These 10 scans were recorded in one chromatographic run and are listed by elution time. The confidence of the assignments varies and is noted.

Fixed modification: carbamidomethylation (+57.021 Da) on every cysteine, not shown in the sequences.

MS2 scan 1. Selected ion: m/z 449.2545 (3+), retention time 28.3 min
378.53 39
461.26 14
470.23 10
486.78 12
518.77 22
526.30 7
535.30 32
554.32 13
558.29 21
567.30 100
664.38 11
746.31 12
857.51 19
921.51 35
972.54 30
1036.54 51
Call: VLPDGSLM(+15.99)EIKK (prob. 90%)
Matched intensity: 87%
Ion assignments: 567.30: y10(2+) | 1036.54: y9 | 378.53: y10(3+) | 921.51: y8 | 535.30: y10-CH4SO(2+) | 972.54: y9-CH4SO | 518.77: y9(2+) | 558.29: y10-H2O(2+) | 857.51: y8-CH4SO | 461.26: y8(2+) | 664.38: y5

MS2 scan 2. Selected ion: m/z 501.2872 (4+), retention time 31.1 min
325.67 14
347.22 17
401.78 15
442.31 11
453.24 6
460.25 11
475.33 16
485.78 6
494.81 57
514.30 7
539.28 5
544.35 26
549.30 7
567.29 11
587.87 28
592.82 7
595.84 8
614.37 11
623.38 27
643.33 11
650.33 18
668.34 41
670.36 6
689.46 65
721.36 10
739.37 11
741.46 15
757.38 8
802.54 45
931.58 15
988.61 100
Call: ENVKNTAASVGEITLKVTK (prob. 90%)
Matched intensity: 78%
Ion assignments: 988.61: y9 | 689.46: y6 | 494.81: y9(2+) | 802.54: y7 | 668.34: b6-H2O | 587.87: y11(2+) | 623.38: y12(2+) | 544.35: y10(2+) | 475.33: y4 | 401.78: y7(2+) | 931.58: y8 | 739.37: b7-H2O | 567.29: b5-H2O | 614.37: y12-H2O(2+) | 442.31: internal TLKV | 757.38: b7 | 453.24: b4-H2O

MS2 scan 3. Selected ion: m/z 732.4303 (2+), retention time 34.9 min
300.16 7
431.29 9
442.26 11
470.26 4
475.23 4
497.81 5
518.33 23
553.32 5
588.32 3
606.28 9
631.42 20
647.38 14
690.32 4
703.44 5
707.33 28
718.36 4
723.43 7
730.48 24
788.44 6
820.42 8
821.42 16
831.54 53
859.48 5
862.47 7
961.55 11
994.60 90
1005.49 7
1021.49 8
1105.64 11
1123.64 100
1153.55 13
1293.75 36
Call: GLGLEYTVISVGKK (prob. 99%)
Matched intensity: 72%
Ion assignments: 1123.64: y10 | 994.60: y9 | 831.54: y8 | 1293.75: y12 | 730.48: y7 | 518.33: y5 | 631.42: y6 | 647.38: y12(2+) | 1105.64: y10-H2O | 431.29: y4 | 723.43: prec-H2O(2+) | 553.32: y10-H2O(2+) | 497.81: y9(2+) | 470.26: b5

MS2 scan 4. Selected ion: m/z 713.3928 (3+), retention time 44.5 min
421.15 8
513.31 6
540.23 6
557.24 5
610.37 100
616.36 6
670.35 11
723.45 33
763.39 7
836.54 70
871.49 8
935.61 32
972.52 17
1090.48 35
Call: QLEDALTGM(+15.99)DLVIIPAGIPR (prob. 90%)
Matched intensity: 85%
Ion assignments: 610.37: y6 | 836.54: y8 | 1090.48: b10 | 723.45: y7 | 935.61: y9 | 670.35: b6 | 513.31: y5 | 540.23: b5-NH3

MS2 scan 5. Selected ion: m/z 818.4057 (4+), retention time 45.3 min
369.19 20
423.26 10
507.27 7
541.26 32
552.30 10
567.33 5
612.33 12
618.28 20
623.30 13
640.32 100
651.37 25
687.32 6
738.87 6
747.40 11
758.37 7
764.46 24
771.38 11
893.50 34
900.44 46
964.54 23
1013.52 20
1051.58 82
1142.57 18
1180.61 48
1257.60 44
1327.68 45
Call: AGHFQVPYLEDPNTGVAM(+15.99)FESAEIVEYLK (prob. 90%)
Matched intensity: 93%
Ion assignments: 640.32: b6 | 1051.58: y9 | 1180.61: y10 | 900.44: b8 | 1327.68: y11 | 1257.60: b11 | 893.50: y7 | 541.26: b5 | 651.37: y5 | 764.46: y6 | 964.54: y8 | 618.28: internal PYLED | 1013.52: b9 | 369.19: b7(2+) | 1142.57: b10 | 623.30: b6-NH3 | 612.33: a6 | 552.30: y4 | 423.26: y3 | 507.27: b9(2+)

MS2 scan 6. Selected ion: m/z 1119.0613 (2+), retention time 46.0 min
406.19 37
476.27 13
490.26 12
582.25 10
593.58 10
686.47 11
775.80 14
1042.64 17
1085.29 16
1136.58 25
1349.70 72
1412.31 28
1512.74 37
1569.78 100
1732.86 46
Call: IYEVYGYGGVSM(+15.99)VVEVLTDK (prob. 90%)
Matched intensity: 74%
Ion assignments: 1569.78: y15 | 1349.70: y13 | 1732.86: y16 | 1512.74: y14 | 406.19: b3 | 1136.58: y10 | 476.27: y4

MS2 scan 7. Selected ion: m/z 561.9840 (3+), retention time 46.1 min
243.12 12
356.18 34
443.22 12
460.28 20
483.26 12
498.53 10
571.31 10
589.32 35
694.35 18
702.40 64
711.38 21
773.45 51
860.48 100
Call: LNQVQAGLSALEEALK (prob. 90%)
Matched intensity: 83%
Ion assignments: 860.48: y8 | 702.40: y6 | 773.45: y7 | 589.32: y5 | 711.38: b7 | 460.28: y4 | 694.35: b7-NH3 | 443.22: internal ALEE | 571.31: y5-H2O

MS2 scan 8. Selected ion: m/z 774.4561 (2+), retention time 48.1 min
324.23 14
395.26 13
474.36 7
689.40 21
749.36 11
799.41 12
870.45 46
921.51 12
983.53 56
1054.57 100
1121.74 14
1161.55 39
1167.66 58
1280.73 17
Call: VAPLLALANYIAYR (prob. 99%)
Matched intensity: 74%
Ion assignments: 1054.57: y9 | 1167.66: y10 | 983.53: y8 | 870.45: y7 | 689.40: y12(2+) | 1280.73: y11 | 799.41: y6

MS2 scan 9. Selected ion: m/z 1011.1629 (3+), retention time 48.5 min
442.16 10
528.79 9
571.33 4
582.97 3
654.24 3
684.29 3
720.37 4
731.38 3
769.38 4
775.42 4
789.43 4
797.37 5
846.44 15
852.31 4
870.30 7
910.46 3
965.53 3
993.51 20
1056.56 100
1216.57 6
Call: AFPLGGFVGFPDNDPDSEIPIDDENLLK (prob. 60%)
Ion assignments: 1056.56: y9 | 993.51: b10 | 846.44: b9 | 528.79: y9(2+) | 789.43: b8 | 731.38: y6

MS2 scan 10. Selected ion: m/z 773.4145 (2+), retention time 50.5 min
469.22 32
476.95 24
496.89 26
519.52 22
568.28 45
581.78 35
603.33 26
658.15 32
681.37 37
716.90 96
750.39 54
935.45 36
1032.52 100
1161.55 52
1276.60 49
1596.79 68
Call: TLM(+15.99)QLFPGQWVLP (prob. 90%)
Matched intensity: 40%
Ion assignments: 1032.52: b9 | 750.39: b6 | 568.28: internal PGQWV | 681.37: internal PGQWVL | 469.22: internal PGQW | 603.33: b5

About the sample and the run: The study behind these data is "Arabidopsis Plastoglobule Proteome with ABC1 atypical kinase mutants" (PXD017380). The sample under study is from Arabidopsis thaliana. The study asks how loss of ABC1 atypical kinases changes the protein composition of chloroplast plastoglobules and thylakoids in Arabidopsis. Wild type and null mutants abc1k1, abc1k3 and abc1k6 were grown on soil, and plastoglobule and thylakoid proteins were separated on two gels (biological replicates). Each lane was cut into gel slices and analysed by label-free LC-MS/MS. The sample: strain: Col-0; time: 2.5 weeks growth; medium: soil, 16 hour photoperiod. Digestion: trypsin. Acquisition instrument: Q Exactive.